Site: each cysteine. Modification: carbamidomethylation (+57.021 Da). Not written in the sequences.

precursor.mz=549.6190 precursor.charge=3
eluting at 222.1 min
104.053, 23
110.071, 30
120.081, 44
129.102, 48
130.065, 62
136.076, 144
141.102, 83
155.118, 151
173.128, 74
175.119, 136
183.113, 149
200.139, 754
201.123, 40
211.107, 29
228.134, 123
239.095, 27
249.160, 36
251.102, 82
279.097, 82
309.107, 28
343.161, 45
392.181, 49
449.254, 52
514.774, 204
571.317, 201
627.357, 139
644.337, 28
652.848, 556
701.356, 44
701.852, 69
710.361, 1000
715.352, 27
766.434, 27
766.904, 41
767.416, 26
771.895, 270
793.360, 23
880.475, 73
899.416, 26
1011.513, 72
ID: NIDYLMNRPQNLR
Estimated probability: 99%
PTMs: none
Precursor mass error: -0.4 ppm
Share of listed intensity explained: 78%
Taxon: Homo sapiens
Ion assignments:
175.119,y1+
627.357,y5+
449.254,y7++
514.774,y8++
571.317,y9++
652.848,y10++
710.361,y11++
766.904,y12++
228.134,b2+
343.161,b3+
766.434,y6-NH3+
880.475,y7-NH3+
1011.513,y8-NH3+
644.337,y10-NH3++
701.356,y11-H2O++
701.852,y11-NH3++
211.107,b2-NH3+
200.139,a2+
251.102,internal DY-CO
279.097,internal DY
392.181,internal IDY
104.053,imm(M)
136.076,imm(Y)

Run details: The sample comes from Homo sapiens. Sample conditions: material: ejaculated spermatozoa. These are HCD spectra.